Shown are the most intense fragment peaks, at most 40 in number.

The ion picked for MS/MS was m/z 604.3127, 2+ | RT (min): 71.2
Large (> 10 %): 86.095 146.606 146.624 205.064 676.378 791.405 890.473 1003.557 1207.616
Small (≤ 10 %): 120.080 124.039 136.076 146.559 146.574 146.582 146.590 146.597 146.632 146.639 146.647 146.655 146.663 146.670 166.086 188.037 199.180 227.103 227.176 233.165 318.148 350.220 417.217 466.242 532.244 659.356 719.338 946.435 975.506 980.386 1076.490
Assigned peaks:
y1 +F 166.086
y4 +RSG 466.242
y6 +PL 676.378
y7 +D 791.405
y8 +V 890.473
y9 +I 1003.557
b2 +GM[Oxidation] 205.064
b3 +I 318.148
b4 +V 417.217
b5 +D 532.244
y6-17 659.356
parent 1207.616
L/I immonium 86.095
F immonium 120.080
Ranking: {"GM[Oxidation]IVDPLRSGF": "very high, 99%"}
PTMs: oxidation on M2 | Calculated monoisotopic mass: 1206.6067 Da | Explained intensity: 69% | Cleavages seen: 6 of 10 | Source protein: Proteasome inhibitor PI31 subunit (PSMF1, Q92530) | Location: 207-217 | Taxon: Homo sapiens | Precursor neutral mass: 1206.611 Da

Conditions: The sample comes from Homo sapiens. The experiment did not involve protease digestion of the sample. Tandem mass spectra were obtained on Orbitrap Fusion.